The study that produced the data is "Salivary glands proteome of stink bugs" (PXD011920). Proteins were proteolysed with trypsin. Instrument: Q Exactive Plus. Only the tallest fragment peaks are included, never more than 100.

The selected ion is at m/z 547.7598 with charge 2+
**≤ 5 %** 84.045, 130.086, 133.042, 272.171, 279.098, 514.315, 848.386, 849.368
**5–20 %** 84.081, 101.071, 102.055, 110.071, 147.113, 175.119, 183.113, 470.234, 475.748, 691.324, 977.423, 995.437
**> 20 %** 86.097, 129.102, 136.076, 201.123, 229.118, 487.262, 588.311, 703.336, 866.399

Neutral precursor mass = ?
1093.505 Da, found by subtracting 1.00728 from the m/z and multiplying the difference by 2.

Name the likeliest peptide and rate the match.
VEYDTPTNR - 99%

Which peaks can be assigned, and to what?
201.123 (a2), 229.118 (b2), 866.399 (y7), 588.311 (y5), 487.262 (y4), 703.336 (y6), 136.076 (imm Y), 175.119 (y1), 102.055 (imm E), 995.437 (y8), 977.423 (y8-H2O), 470.234 (y4-NH3), 279.098 (internal-YD), 84.045 (imm E-H2O), 849.368 (y7-NH3), 848.386 (y7-H2O)

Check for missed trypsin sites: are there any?
No missed cleavages.

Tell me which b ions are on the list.
b2.